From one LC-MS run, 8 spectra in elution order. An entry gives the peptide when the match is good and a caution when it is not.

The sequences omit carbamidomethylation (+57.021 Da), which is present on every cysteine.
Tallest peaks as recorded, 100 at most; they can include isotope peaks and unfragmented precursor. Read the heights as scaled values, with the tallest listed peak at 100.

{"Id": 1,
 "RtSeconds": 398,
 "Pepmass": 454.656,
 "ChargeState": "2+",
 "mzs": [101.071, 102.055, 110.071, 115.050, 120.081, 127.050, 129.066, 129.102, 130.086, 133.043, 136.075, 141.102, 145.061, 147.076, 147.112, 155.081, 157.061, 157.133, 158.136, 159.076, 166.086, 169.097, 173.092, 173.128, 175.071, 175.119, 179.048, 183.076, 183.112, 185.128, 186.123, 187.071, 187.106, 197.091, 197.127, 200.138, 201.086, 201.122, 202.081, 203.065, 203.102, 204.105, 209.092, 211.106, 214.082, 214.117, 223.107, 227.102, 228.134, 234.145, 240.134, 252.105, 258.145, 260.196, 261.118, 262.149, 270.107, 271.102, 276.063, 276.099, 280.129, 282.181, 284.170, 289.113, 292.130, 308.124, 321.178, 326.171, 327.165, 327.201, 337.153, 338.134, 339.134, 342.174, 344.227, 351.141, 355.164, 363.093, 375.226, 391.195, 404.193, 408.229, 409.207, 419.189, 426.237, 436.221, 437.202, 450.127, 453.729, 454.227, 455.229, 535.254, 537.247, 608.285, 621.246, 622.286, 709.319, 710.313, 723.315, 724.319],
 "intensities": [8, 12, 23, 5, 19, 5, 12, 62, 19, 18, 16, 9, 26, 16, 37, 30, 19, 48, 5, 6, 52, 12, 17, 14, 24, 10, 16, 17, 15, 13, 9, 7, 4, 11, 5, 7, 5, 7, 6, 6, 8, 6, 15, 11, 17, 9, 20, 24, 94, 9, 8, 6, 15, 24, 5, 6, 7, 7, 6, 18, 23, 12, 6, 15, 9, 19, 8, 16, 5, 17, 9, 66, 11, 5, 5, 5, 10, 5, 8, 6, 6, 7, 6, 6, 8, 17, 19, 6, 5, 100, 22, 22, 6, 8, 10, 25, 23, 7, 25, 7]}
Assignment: no reliable match

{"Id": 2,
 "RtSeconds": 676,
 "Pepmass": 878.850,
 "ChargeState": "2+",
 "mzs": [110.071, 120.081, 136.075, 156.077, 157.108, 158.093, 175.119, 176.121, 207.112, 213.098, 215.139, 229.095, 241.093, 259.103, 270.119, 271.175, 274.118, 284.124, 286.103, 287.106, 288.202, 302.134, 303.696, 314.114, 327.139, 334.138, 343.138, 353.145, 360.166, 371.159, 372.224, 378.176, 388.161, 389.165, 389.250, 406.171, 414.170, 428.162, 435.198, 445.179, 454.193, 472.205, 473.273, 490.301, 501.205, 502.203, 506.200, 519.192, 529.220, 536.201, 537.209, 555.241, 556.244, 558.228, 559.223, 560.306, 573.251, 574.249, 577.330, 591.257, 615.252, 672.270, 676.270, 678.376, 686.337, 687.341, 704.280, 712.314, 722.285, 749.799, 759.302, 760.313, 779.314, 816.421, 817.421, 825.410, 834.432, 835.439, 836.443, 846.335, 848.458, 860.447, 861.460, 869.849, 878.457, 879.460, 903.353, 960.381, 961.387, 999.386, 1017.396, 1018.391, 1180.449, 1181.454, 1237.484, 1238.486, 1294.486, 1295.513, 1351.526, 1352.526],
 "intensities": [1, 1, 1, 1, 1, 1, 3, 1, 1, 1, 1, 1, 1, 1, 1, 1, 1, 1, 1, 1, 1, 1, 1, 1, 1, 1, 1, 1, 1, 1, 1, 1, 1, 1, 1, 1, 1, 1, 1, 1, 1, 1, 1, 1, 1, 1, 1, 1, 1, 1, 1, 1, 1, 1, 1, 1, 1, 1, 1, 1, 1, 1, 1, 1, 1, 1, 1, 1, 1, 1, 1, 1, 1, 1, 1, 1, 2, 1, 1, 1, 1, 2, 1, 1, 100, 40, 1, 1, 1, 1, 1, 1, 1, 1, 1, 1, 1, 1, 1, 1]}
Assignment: no peptide assigned

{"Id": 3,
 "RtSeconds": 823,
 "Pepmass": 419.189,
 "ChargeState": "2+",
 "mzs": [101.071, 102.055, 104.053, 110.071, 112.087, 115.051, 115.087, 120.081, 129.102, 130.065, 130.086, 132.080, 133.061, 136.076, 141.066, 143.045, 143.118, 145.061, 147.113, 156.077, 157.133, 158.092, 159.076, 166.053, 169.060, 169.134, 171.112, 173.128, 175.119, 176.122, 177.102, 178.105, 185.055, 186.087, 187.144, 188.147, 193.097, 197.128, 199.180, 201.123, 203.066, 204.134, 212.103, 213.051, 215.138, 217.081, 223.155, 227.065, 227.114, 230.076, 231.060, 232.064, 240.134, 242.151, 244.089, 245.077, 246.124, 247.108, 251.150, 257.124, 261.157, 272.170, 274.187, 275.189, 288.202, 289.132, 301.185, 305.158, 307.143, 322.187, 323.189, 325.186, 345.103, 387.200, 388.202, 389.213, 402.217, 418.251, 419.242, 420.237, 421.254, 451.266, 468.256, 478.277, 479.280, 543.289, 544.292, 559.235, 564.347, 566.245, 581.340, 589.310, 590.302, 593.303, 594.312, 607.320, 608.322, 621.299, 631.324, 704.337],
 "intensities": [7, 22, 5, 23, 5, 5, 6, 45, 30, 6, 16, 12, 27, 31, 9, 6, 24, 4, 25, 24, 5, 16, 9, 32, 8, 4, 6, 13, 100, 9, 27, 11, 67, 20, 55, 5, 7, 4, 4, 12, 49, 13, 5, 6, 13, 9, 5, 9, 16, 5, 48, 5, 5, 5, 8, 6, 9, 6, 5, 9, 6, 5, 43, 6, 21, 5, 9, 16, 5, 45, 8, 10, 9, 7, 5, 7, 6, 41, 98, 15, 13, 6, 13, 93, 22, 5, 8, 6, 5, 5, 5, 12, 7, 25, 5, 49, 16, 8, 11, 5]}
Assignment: DDEGVFR - 98%
PTMs: none
Peaks accounted for:
102.055 E immonium
112.087 R-NH3 immonium
120.081 F immonium
158.092 y1-NH3
175.119 y1
176.122 y1 13C
203.066 a2
213.051 b2-H2O
231.060 b2
232.064 b2 13C
305.158 y2-NH3
322.187 y2
323.189 y2 13C
421.254 y3
478.277 y4
479.280 y4 13C
589.310 y5-H2O
607.320 y5
608.322 y5 13C
704.337 y6-H2O

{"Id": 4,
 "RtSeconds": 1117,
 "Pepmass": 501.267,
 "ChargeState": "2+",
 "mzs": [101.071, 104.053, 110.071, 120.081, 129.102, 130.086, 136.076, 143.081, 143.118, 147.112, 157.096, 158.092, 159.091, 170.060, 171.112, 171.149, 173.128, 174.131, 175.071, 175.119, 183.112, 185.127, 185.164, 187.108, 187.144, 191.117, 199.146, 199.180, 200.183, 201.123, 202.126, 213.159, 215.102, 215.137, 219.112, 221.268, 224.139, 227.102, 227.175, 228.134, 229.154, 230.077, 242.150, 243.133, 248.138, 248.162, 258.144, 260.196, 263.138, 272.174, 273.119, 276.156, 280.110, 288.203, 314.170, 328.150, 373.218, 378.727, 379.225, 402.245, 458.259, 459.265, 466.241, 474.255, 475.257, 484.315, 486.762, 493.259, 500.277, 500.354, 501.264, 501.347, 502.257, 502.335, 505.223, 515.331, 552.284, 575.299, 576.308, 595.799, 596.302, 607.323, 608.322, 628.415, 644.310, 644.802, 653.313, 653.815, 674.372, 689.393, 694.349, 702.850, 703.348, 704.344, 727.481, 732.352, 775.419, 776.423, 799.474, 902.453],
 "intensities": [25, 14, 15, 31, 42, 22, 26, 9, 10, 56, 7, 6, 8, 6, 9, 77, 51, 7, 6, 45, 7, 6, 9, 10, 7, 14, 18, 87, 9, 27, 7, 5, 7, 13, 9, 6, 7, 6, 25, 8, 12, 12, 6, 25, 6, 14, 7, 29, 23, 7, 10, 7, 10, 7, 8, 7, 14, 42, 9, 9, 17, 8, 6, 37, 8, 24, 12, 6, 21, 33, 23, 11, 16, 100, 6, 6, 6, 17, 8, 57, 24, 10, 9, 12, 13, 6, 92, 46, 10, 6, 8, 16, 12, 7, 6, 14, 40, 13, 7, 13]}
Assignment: no confident match

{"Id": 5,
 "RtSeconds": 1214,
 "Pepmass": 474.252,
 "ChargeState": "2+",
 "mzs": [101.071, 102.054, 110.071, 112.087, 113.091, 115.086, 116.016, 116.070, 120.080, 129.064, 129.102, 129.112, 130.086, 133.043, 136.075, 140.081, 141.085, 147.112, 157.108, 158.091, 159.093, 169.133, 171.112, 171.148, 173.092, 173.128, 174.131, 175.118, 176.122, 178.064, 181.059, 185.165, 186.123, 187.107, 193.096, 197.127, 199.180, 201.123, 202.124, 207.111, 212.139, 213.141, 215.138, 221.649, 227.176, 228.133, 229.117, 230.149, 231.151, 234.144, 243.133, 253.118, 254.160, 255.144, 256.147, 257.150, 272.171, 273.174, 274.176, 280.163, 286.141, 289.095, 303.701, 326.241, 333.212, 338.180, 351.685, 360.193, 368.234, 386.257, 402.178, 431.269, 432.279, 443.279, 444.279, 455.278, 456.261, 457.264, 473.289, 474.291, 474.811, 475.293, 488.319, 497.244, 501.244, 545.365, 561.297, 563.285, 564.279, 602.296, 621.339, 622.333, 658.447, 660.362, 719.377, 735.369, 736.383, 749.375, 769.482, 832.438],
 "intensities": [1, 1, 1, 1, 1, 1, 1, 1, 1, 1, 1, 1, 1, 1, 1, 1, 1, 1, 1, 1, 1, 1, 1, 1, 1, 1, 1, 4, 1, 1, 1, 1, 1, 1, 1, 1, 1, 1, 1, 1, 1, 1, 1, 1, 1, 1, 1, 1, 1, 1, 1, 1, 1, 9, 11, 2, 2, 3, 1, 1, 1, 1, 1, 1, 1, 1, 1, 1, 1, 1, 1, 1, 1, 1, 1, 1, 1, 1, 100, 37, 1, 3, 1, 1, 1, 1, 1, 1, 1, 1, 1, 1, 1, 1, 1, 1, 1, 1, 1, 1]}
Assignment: LDPNGYIR - 80%
Peaks accounted for:
112.087 R-NH3 immonium
129.112 R immonium
136.075 Y immonium
157.108 y1-H2O
158.091 y1-NH3
175.118 y1
176.122 y1 13C
201.123 a2
229.117 b2
351.685 y6-NH3++
360.193 y6++
497.244 b5
622.333 y5
719.377 y6

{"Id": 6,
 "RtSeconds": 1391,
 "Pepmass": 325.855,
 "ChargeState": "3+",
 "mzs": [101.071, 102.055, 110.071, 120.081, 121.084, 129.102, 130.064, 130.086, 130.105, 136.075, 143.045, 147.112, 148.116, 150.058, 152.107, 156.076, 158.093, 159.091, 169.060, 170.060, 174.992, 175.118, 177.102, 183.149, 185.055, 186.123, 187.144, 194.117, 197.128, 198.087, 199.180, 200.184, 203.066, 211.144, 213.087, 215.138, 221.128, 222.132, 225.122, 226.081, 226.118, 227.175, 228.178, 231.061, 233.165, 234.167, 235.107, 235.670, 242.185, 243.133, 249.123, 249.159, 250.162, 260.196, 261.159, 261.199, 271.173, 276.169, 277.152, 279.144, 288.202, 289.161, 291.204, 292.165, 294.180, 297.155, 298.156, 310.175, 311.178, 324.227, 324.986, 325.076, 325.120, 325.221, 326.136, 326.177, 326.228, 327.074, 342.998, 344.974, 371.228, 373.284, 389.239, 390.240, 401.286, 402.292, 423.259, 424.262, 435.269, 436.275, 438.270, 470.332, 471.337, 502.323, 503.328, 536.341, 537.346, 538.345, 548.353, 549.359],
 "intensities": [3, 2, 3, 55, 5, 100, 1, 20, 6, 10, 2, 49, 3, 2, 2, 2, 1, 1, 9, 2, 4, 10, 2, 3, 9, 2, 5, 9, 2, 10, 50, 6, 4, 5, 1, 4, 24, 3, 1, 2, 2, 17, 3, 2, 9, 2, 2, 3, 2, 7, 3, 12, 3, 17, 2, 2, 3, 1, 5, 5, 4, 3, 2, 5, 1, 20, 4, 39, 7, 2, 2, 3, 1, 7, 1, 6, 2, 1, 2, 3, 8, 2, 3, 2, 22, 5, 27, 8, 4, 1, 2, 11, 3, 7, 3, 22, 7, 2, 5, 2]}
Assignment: DDFKPLLK - 90%
PTMs: none
Peaks accounted for:
120.081 F immonium
121.084 F immonium 13C
129.102 y1-H2O
130.086 y1-NH3
130.105 y1-H2O 13C
147.112 y1
148.116 y1 13C
187.144 y3++
203.066 a2
231.061 b2
235.670 y4++
242.185 y2-H2O
260.196 y2
261.199 y2 13C
291.204 y5-NH3++
324.227 internal PLL
373.284 y3
470.332 y4
471.337 y4 13C

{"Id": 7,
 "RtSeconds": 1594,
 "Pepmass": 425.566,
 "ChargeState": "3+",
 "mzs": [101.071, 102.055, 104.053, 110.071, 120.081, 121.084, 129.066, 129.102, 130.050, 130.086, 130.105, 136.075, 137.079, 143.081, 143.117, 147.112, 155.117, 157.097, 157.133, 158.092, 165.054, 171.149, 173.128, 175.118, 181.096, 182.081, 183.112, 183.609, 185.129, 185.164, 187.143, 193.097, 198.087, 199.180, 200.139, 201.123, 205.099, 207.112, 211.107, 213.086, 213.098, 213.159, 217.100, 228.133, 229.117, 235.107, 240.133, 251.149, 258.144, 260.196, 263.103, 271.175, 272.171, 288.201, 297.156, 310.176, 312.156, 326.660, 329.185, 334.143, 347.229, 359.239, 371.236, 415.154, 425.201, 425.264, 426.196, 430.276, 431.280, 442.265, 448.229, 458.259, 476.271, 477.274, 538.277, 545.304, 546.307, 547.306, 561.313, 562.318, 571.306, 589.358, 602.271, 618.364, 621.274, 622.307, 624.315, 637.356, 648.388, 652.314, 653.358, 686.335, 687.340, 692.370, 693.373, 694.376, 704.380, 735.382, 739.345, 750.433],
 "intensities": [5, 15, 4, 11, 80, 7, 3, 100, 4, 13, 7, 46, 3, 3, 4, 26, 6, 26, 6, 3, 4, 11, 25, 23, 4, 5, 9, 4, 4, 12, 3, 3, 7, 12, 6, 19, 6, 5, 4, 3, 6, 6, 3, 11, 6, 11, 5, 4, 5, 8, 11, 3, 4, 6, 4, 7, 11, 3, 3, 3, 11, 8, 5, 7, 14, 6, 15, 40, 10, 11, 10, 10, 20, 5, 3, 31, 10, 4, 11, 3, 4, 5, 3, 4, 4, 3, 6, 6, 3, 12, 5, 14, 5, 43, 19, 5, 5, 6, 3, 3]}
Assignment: KELAEDIESLK - 90%
PTMs: none
Peaks accounted for:
102.055 E immonium
129.102 y1-H2O
130.086 y1-NH3
130.105 y1-H2O 13C
147.112 y1
240.133 b2-H2O
258.144 b2
260.196 y2
347.229 y3
442.265 b4
458.259 y4-H2O
476.271 y4
477.274 y4 13C
571.306 b5
589.358 y5
686.335 b6
687.340 b6 13C
704.380 y6

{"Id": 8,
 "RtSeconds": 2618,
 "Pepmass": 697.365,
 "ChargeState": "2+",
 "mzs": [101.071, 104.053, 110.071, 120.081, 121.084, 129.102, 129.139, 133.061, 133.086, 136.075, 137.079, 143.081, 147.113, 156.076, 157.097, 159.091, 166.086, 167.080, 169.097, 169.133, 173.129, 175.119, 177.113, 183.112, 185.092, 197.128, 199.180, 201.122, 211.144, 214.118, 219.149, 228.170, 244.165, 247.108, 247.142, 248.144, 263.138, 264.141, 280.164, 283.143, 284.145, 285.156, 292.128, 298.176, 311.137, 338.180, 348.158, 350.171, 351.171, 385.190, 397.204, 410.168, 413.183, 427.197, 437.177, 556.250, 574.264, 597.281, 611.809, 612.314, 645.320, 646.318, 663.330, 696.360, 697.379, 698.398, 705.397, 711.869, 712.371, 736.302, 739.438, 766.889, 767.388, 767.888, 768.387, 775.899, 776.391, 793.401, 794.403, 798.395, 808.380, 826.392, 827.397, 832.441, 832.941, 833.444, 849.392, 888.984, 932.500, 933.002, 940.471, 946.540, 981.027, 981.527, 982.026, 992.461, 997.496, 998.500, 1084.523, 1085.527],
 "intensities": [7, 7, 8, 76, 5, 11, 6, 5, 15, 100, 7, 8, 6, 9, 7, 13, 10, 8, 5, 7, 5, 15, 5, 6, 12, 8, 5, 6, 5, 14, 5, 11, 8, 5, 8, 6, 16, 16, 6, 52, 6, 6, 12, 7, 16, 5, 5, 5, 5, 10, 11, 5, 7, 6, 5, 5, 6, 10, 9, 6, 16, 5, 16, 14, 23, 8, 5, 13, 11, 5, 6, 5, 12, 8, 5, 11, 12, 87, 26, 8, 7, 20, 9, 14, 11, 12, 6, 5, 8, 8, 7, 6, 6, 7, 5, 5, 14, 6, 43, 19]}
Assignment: none found
A peptide near this m/z would explain some peaks: FYSGFPVYCVR, charge 2, m/z 697.83; its peaks: y1 175.119, b2 311.137, y4 597.281, y6 793.401, y7 940.471, y8 997.496, y9 1084.523

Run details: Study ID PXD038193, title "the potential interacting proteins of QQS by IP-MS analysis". The sample derives from Arabidopsis thaliana. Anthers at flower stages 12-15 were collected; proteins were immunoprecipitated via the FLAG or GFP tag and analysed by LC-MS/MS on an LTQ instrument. Digestion protease: trypsin. For these measurements the instrument was LTQ and fragmentation was done by HCD.